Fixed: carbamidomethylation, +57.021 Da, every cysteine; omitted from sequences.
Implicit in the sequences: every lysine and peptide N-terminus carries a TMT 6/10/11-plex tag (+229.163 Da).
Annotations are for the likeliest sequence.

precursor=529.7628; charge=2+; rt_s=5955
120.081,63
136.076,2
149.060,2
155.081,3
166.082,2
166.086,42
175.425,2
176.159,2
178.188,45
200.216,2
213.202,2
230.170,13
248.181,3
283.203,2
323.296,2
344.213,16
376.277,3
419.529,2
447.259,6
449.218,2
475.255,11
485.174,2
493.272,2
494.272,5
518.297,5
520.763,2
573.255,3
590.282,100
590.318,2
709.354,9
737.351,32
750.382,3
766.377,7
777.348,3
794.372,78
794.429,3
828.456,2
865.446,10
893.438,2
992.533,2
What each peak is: 166.09 y1 +F, 344.21 b1 +N, 475.26 b2 +M, 590.28 b3 +D, 737.35 b4 +F, 794.37 b5 +G, 893.44 b6 +V, 573.26 b3-NH3, 777.35 b5-NH3, 447.26 a2, 709.35 a4, 766.38 a5, 865.45 a6, 520.76 prec-H2O++, 120.08 F immonium, 230.17 whole tag
Best match: NMDFGVF, 99%
Chemical formula: C46[13C]4H72N9[15N]O13S; Monoisotopic mass: 1057.5106 Da; Bond coverage: 6 of 6; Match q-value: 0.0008; From protein: Acid ceramidase (ASAH1, Q13510); Location: 160-166; Species: Homo sapiens; Neutral mass: 1057.511 Da; Residues the ladder does not order: none

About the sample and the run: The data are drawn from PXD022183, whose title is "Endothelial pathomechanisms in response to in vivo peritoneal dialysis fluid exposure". The biological material was derived from Homo sapiens. Peptides were produced with trypsin as the protease. Acquisition details: instrument Q Exactive, fragmentation HCD.